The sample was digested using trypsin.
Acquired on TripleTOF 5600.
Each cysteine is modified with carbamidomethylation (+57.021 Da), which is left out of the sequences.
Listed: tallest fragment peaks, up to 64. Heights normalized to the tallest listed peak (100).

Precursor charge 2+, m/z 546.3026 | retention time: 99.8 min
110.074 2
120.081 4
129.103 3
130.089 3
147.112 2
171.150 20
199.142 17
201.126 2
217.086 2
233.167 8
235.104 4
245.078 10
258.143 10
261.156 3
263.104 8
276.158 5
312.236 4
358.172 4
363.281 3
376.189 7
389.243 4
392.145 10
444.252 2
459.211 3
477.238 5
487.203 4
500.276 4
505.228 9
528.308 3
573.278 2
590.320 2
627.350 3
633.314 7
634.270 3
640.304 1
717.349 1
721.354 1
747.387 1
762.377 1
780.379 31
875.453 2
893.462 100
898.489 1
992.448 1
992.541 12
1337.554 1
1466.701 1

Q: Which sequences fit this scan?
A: VVLFDEIEK (confident)

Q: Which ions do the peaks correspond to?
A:
imm. F: 120.081
y1-H2O: 129.103
y1-NH3: 130.089
y1: 147.112
a2: 171.150
b2: 199.142
int DE: 245.078
y2-H2O: 258.143
int FD: 263.104
y2: 276.158
int LFD: 376.189
y3: 389.243
int FDE: 392.145
int DEIE: 487.203
y4-H2O: 500.276
int LFDE: 505.228
y5: 633.314
y6-H2O: 762.377
y6: 780.379
y7-H2O: 875.453
y7: 893.462
y8: 992.541

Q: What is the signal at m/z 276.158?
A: The signal at m/z 276.158 corresponds to y2, namely the last 2 residues (EK), charge 1+.

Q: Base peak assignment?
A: The peak at m/z 893.462 is y7: the last 7 residues (LFDEIEK), charge 1+.

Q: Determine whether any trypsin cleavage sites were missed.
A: No missed cleavages.